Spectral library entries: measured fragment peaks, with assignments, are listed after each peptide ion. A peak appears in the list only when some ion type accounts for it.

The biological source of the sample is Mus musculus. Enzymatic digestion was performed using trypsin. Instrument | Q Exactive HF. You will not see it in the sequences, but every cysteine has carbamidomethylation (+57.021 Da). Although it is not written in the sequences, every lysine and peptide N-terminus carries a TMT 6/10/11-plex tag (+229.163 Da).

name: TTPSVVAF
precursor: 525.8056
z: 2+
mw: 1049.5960
ms2:
- [120.081, 487, "imm. F"]
- [143.118, 59, "VA-CO internal"]
- [166.086, 584, "y1"]
- [171.113, 50, "VA internal"]
- [230.170, 333, "cleaved tag"]
- [237.123, 134, "y2"]
- [303.223, 62, "a1"]
- [331.218, 207, "b1"]
- [404.270, 96, "a2"]
- [414.255, 59, "b2-H2O"]
- [432.266, 504, "b2"]
- [588.356, 216, "a4"]
- [598.340, 514, "b4-H2O"]
- [616.350, 999, "b4"]
- [687.424, 649, "a5"]
- [697.409, 111, "b5-H2O"]
- [715.418, 570, "b5"]
- [814.489, 47, "b6"]
Confidence in the match: confident